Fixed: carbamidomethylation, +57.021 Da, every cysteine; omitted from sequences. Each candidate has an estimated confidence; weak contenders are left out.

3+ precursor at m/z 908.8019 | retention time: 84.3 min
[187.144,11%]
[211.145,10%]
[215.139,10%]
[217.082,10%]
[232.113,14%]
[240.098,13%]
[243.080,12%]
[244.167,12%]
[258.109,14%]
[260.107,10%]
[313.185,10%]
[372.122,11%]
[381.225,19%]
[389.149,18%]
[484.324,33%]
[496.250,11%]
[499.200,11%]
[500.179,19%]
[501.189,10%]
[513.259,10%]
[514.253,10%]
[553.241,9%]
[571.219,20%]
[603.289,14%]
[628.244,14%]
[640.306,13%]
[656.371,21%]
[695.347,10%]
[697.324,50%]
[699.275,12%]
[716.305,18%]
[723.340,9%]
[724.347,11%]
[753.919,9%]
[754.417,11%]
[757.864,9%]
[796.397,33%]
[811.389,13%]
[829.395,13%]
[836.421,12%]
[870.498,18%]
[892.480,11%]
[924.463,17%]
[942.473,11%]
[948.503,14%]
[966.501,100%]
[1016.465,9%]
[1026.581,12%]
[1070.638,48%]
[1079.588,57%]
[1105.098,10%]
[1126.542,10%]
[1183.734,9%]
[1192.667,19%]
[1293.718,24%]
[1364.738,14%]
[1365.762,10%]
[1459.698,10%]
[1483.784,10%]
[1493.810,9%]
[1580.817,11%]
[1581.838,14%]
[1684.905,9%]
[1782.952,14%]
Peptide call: QMEQAGAILTTSEATILGLVGGSDHPK (near certain, 99%)
Modifications: none; Formula: C116H194N32O41S; Theoretical neutral mass: 2723.3800 Da; Error: +1.4 ppm; Explained intensity: 66%; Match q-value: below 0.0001; Stretches of unproven order: Q1-M2, Q4-A7, G18-L19, G22-S23, P26-K27
Peak assignments: y(2)+ at 244.167, y(3)+ at 381.225, y(4)+ at 496.250, y(6)+ at 640.306, y(7)+ at 697.324, y(8)+ at 796.397, y(10)+ at 966.501, y(11)+ at 1079.588, y(12)+ at 1192.667, y(13)+ at 1293.718, y(14)+ at 1364.738, y(15)+ at 1493.810, y(16)+ at 1580.817, y(18)+ at 1782.952, y(19)++ at 948.503, b(2)+ at 260.107, b(3)+ at 389.149, b(7)+ at 716.305, b(8)+ at 829.395, b(9)+ at 942.473, b(2)-NH3+ at 243.080, b(3)-NH3+ at 372.122, b(4)-H2O+ at 499.200, b(4)-NH3+ at 500.179, b(5)-NH3+ at 571.219, b(6)-NH3+ at 628.244, b(7)-NH3+ at 699.275, b(8)-H2O+ at 811.389, b(9)-H2O+ at 924.463, b(11)-H2O+ at 1126.542, a(2)+ at 232.113, LT-CO internal at 187.144, LT internal at 215.139, SE internal at 217.082, EQ-H2O internal at 240.098, EQ internal at 258.109, AGAI internal at 313.185

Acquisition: The enzyme used for digestion was trypsin. Fragmentation type: HCD.